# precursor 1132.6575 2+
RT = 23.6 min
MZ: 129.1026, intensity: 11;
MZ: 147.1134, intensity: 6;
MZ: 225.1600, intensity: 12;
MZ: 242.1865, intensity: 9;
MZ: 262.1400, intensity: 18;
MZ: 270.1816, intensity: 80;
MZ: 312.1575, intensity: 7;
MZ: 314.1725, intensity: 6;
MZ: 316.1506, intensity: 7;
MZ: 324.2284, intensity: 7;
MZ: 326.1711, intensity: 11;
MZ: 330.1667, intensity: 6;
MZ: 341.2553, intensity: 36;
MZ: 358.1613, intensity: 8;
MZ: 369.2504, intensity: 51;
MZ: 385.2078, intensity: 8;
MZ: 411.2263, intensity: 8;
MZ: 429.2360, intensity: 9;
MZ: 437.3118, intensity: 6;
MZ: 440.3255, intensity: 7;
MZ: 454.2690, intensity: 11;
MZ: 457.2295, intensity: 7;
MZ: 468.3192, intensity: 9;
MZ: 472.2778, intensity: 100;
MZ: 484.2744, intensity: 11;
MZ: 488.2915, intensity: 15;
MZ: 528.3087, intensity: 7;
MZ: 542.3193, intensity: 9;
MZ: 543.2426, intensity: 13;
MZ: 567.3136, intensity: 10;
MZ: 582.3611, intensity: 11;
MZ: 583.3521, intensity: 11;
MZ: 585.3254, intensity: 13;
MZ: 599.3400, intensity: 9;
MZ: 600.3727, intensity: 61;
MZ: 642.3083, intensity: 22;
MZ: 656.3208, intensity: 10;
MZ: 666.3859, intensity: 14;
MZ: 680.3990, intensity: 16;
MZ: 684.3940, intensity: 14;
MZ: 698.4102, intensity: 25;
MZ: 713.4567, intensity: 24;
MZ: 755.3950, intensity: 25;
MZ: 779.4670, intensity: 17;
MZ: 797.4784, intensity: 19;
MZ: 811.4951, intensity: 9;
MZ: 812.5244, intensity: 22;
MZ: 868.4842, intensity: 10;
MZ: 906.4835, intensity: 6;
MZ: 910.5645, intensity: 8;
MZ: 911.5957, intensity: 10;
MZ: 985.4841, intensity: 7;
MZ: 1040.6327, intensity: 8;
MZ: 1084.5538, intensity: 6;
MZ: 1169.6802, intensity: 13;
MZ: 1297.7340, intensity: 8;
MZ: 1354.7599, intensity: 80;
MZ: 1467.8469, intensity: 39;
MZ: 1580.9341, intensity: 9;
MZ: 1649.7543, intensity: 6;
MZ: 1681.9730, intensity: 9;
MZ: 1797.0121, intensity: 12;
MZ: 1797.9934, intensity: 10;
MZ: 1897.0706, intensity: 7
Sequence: VGLVVDTLIGQEEVVIKPLDK, probability 99%
Mods: none
Chemical formula: C103H178N24O32
Monoisotopic mass: 2263.3039 Da
Share of listed intensity explained: 73%
Protein match: Chemotaxis protein CheA (VC_2063, Q9KQD7)
Precursor neutral mass: 2263.300 Da
Order taken from the database: V1-L3, P18-L19
Peak assignments: 129.1026 [a2], 147.1134 [y1], 242.1865 [a3], 262.1400 [y2], 270.1816 [b3], 312.1575 [int. DTL-H2O], 314.1725 [int. VVD], 316.1506 [int. VDT], 326.1711 [int. PLD], 330.1667 [int. DTL], 341.2553 [a4], 358.1613 [int. EEV], 369.2504 [b4], 429.2360 [int. VDTL], 440.3255 [a5], 454.2690 [y4-H2O], 457.2295 [int. EEVV], 468.3192 [b5], 472.2778 [y4], 582.3611 [y5-H2O], 583.3521 [b6], 600.3727 [y5], 666.3859 [b7-H2O], 684.3940 [b7], 713.4567 [y6], 779.4670 [b8-H2O], 797.4784 [b8], 812.5244 [y7], 910.5645 [b9], 911.5957 [y8], 1040.6327 [y9], 1169.6802 [y10], 1297.7340 [y11], 1354.7599 [y12], 1467.8469 [y13], 1580.9341 [y14], 1681.9730 [y15], 1797.0121 [y16]

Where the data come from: Sample: Vibrio cholerae O1 biovar El Tor str. N16961. Conditions of this sample: strain: N16961; material: membrane fraction; fraction: gel band 10. Protein cleavage by trypsin. Measured on Orbitrap Fusion Lumos.